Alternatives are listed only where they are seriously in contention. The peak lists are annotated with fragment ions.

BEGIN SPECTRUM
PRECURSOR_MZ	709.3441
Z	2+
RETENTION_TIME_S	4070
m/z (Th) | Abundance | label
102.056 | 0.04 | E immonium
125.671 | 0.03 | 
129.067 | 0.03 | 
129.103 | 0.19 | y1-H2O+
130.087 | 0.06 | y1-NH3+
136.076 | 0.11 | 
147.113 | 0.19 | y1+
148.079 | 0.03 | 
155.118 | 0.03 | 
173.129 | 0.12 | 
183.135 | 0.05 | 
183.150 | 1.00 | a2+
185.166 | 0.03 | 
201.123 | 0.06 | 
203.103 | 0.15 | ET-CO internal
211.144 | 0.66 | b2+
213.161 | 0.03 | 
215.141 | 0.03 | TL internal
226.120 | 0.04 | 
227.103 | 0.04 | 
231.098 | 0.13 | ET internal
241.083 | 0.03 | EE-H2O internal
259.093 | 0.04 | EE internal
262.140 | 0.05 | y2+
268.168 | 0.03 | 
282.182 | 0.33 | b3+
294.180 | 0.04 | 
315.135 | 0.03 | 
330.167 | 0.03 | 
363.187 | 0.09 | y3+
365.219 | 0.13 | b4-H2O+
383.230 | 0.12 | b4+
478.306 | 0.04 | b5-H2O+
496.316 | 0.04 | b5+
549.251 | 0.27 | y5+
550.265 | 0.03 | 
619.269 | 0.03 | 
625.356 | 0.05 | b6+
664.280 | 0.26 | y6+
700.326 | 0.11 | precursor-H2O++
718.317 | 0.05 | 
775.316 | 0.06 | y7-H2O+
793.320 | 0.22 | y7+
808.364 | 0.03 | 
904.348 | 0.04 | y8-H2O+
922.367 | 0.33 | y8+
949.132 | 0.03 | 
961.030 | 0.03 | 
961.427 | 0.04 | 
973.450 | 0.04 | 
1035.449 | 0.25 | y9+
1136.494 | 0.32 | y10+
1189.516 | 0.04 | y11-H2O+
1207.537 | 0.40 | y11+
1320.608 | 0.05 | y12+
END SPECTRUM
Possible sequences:
#1 PLATLEEN(+0.98)GETDK [99%]
Calculated mass: 1416.6620 Da
Mass error: +8.2 ppm
Intensity explained: 85%
Cleavages seen: 11 of 12
Source protein: High affinity cAMP-specific and IBMX-insensitive 3',5'-cyclic phosphodiesterase 8A (PDE8A, O60658)
Organism: Homo sapiens
Neutral mass: 1416.674 Da
Order not fixed by the main ion series: G9-E10

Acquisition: Sample organism: Homo sapiens. The sample: method: Q Exactive, LC-MS/MS. Protease: trypsin. Fragmentation method: HCD.